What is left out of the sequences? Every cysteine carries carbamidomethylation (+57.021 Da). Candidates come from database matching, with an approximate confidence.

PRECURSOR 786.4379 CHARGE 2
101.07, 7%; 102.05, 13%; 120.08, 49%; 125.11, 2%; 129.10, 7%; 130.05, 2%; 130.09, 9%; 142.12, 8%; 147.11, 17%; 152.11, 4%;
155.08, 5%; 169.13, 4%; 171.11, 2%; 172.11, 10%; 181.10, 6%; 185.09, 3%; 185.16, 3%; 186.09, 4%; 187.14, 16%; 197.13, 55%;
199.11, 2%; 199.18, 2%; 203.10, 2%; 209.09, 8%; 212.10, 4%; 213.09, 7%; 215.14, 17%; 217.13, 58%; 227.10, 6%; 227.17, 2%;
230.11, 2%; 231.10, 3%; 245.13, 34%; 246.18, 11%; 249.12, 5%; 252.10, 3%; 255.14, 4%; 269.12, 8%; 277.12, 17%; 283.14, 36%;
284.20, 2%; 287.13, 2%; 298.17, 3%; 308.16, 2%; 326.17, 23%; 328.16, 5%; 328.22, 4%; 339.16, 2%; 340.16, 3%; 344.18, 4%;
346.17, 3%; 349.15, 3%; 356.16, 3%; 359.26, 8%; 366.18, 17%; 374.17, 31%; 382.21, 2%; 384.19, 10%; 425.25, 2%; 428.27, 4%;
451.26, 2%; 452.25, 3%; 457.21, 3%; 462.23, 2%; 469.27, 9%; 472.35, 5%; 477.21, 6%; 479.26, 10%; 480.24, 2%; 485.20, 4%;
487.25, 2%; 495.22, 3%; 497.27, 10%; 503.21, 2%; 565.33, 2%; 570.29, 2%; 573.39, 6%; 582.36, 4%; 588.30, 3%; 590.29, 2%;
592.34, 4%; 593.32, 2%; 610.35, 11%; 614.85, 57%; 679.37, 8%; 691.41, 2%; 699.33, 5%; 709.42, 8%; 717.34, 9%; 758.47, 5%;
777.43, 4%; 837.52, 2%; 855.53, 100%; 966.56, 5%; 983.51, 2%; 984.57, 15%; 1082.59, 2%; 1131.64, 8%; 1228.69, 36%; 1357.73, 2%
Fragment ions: 147.11 [y1] | 246.18 [y2] | 359.26 [y3] | 472.35 [y4] | 573.39 [y5] | 758.47 [y7] | 855.53 [y8] | 428.27 [y8^2] | 984.57 [y9] | 1131.64 [y10] | 1228.69 [y11] | 614.85 [y11^2] | 1357.73 [y12] | 679.37 [y12^2] | 215.14 [b2] | 344.18 [b3] | 588.30 [b5] | 717.34 [b6] | 129.10 [y1-18] | 130.09 [y1-17] | 837.52 [y8-18] | 966.56 [y9-18] | 197.13 [b2-18] | 326.17 [b3-18] | 570.29 [b5-18] | 699.33 [b6-18] | 187.14 [a2] | 777.43 [precursor-18^2] | 155.08 [PG internal] | 186.09 [GQ internal] | 199.11 [EP-28 internal] | 199.18 [LL-28 internal] | 203.10 [TE-28 internal] | 209.09 [EP-18 internal] | 212.10 [QT-18 internal] | 213.09 [TE-18 internal] | 217.13 [PF-28 internal] | 227.10 [EP internal] | 227.17 [LL internal] | 230.11 [QT internal] | 231.10 [TE internal] | 245.13 [PF internal] | 249.12 [FE-28 internal] | 269.12 [GQT-18 internal] | 277.12 [FE internal] | 283.14 [PGQ internal] | 287.13 [GQT internal] | 328.22 [TLL internal] | 356.16 [EPF-18 internal] | 374.17 [EPF internal] | 384.19 [PGQT internal] | 497.27 [PGQTL internal] | 503.21 [EPFE internal] | 610.35 [PGQTLL internal] | 101.07 [imm. Q] | 102.05 [imm. E] | 120.08 [imm. F]
Top candidate: LTEPFEPGQTLLVK
Estimated probability: 99%
Modifications: none; Formula: C73H118N16O22; Matched intensity: 82%; Bond coverage: 11 of 13; Protein match: Galectin (Bma-lec-2, A0A0H5S1P8); Position in protein: 17-30; Organism: Brugia malayi

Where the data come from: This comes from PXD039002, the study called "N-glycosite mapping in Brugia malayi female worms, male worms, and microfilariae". The sample derives from Brugia malayi. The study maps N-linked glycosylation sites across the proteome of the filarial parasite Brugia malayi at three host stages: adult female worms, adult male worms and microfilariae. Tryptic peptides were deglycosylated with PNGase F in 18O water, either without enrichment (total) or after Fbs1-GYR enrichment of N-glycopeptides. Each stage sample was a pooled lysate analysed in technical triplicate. The sample: material: microfilariae; time: microfilariae; treatment: PNGase F deglycosylation in 18O water; extract: total tryptic peptides (no enrichment). Enzyme: trypsin. Instrument used: Q Exactive. Fragmentation used: HCD.